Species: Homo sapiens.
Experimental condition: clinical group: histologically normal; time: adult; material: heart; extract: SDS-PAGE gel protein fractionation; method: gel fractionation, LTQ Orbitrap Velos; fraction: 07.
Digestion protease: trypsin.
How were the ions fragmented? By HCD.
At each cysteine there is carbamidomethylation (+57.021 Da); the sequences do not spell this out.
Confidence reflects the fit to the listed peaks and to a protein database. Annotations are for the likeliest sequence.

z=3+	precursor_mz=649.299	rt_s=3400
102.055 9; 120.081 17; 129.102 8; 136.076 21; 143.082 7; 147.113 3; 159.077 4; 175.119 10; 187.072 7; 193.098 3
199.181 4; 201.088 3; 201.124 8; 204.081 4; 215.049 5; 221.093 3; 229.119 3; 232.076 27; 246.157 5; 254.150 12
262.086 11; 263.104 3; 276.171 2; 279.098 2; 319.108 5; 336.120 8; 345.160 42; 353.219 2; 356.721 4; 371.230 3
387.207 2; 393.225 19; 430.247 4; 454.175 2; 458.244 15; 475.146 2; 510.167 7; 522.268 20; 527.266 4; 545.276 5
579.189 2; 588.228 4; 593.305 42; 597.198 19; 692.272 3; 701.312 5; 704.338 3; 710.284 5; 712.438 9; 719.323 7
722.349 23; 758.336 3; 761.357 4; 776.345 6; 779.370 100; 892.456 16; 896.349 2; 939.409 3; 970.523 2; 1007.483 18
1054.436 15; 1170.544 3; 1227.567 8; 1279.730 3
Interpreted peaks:
  175.119 y1
  246.157 y2
  393.225 y3
  522.268 y4
  593.305 y5
  722.349 y6
  779.370 y7
  892.456 y8
  1007.483 y9
  1170.544 y10
  1227.567 y11
  719.323 b6
  776.345 b7
  939.409 b8
  1054.436 b9
  704.338 y6-H2O
  761.357 y7-H2O
  701.312 b6-H2O
  758.336 b7-H2O
  159.077 internal-GE-CO
  187.072 internal-GE
  193.098 internal-GY-CO
  201.088 internal-EA
  201.124 internal-IS
  221.093 internal-GY
  229.119 internal-DL
  279.098 internal-YD
  336.120 internal-GYD
  387.207 internal-CLI
  102.055 imm(E)
  120.081 imm(F)
  136.076 imm(Y)
Proposed sequence: [Carbamyl]-ACLISMGYDLGEAEFAR (prob. 99%)
PTMs: carbamylation on the N-terminus; Chemical formula: C83H128N22O28S2; Theoretical neutral mass: 1944.8710 Da; Bond coverage: 11 of 16; Protein's organism: Homo sapiens; Observed mass: 1944.875 Da